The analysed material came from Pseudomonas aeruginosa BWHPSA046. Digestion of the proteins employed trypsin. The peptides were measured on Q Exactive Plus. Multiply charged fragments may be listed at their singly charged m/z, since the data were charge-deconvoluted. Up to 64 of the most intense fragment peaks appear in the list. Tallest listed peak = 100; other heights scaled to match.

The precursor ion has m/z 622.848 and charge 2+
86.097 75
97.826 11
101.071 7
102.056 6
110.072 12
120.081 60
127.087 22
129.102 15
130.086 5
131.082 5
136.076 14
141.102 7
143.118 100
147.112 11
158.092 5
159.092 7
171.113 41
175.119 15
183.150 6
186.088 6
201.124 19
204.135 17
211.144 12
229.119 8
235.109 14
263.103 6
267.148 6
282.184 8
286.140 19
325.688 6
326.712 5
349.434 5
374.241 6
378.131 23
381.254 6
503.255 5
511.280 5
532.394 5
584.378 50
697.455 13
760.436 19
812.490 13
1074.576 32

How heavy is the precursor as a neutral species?
1243.681 Da, calculated as (m/z − 1.00728) × 2.

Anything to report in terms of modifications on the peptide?
None to report.

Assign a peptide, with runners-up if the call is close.
AVDFDLPLAVGK
Match probability: 0.99
Other contenders: none found

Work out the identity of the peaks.
86.10 is imm(L/I) | 120.08 is imm(F) | 129.10 is y(1)-18 | 130.09 is y(1)-17 | 143.12 is a(2) | 147.11 is y(1) | 171.11 is b(2) | 183.15 is int(LP-28) | 201.12 is int(DL-28) | 204.14 is y(2) | 211.14 is int(LP) | 229.12 is int(DL) | 235.11 is int(DF-28) | 263.10 is int(DF) | 282.18 is int(PLA) | 286.14 is b(3) | 374.24 is y(4) | 378.13 is int(DFD) | 584.38 is y(6) | 812.49 is y(8) | 1074.58 is y(10)

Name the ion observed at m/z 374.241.
The peak at m/z 374.241 is assigned to y(4), which represents the last 4 residues (AVGK), charge 1+.

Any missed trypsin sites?
None present.

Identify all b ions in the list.
b2 and b3.